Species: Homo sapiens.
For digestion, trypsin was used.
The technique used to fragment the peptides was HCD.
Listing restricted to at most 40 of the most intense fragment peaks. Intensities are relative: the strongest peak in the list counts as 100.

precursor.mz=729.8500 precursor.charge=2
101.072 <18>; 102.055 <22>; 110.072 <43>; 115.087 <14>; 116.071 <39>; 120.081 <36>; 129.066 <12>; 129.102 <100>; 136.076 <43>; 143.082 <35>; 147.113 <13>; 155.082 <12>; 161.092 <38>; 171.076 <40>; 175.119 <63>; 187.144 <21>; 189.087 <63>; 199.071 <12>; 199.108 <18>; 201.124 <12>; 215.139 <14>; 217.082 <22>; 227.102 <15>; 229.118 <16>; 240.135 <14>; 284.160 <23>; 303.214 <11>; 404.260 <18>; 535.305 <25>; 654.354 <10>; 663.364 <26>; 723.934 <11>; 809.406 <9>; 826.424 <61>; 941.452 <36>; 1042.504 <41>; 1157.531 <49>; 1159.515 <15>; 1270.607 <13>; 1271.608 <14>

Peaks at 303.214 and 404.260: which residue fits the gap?
gap=101.046; residue=threonine (T); residue mass=101.048

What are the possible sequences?
STLDTDYQMTKR
Confidence: high, 99%
Competing matches: none

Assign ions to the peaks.
b2 at 189.087 | y1 at 175.119 | y6 at 826.424 | y9 at 1157.531 | imm. Y at 136.076 | y8 at 1042.504 | b2-H2O at 171.076 | a2 at 161.092 | y7 at 941.452 | y5 at 663.364 | y4 at 535.305 | b3-H2O at 284.160 | DT internal at 217.082 | TL-CO internal at 187.144 | imm. Q at 101.072 | y3 at 404.260 | LD internal at 229.118 | y10 iso1 at 1271.608 | TL internal at 215.139 | y10 at 1270.607 | LD-CO internal at 201.124 | DT-H2O internal at 199.071 | y2 at 303.214 | y6-NH3 at 809.406

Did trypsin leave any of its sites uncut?
Missed cleavage count: 1; located after K11.

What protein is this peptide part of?
Adenosine deaminase (ADA, P00813), residues 302 to 313.